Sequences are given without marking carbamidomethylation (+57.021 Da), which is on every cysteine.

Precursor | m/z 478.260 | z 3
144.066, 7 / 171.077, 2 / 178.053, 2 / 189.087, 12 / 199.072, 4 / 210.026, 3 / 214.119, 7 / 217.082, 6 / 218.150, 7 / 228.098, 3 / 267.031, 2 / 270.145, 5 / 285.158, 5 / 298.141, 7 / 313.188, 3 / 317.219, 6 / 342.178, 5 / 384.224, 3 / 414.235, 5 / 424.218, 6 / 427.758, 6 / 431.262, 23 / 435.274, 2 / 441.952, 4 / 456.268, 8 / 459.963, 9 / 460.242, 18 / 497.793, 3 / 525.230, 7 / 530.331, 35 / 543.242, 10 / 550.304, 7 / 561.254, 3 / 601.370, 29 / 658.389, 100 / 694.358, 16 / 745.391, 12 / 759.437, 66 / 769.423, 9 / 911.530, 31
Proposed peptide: DTVSTGLTGAVNVAK [99%]
Modifications: none | Formula: C60H105N17O23 | Calculated mass: 1431.7569 Da | Intensity explained: 78% | Cleavages seen: 9 of 14 | Protein: Perilipin-4 (PLIN4, Q96Q06) | Position in protein: 170-184 | Protein's organism: Homo sapiens | Measured neutral mass: 1431.758 Da | Order taken from the database: D1-T2, V3-G6, A14-K15
Peaks accounted for:
144.066, 7 (?) / 171.077, 2 (?) / 178.053, 2 (?) / 189.087, 12 (a2+) / 199.072, 4 (b2-H2O+) / 210.026, 3 (?) / 214.119, 7 (int. VN) / 217.082, 6 (b2+) / 218.150, 7 (y2+) / 228.098, 3 (?) / 267.031, 2 (?) / 270.145, 5 (?) / 285.158, 5 (int. AVN) / 298.141, 7 (b3-H2O+) / 313.188, 3 (int. VNV) / 317.219, 6 (y3+) / 342.178, 5 (int. GAVN) / 384.224, 3 (int. AVNV) / 414.235, 5 (y4-NH3+) / 424.218, 6 (?) / 427.758, 6 (y9-H2O++) / 431.262, 23 (y4+) / 435.274, 2 (?) / 441.952, 4 (?) / 456.268, 8 (y10-H2O++) / 459.963, 9 (?) / 460.242, 18 (?) / 497.793, 3 (?) / 525.230, 7 (?) / 530.331, 35 (y5+) / 543.242, 10 (b6-H2O+) / 550.304, 7 (y12-H2O++) / 561.254, 3 (b6+) / 601.370, 29 (y6+) / 658.389, 100 (y7+) / 694.358, 16 (?) / 745.391, 12 (?) / 759.437, 66 (y8+) / 769.423, 9 (?) / 911.530, 31 (y10-H2O+)

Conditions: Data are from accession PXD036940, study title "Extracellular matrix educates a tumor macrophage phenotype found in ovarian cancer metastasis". This one is from Homo sapiens. The study asks whether the tumor extracellular matrix directly educates tumor-associated macrophage phenotypes in ovarian cancer omental metastasis. Patient metastatic tissues were decellularized, and their ECM composition was profiled by ECM-focused proteomics; these profiles were grouped into ECM composition groups and related to disease score and immune cell counts. Monocytes were then cultured on the decellularized tissues. The sample: clinical group: ovarian cancer metastasis; extract: ECM enrichment, urea solubilization, trypsin digest. The proteins were cleaved with trypsin. The measurements were made on Q Exactive.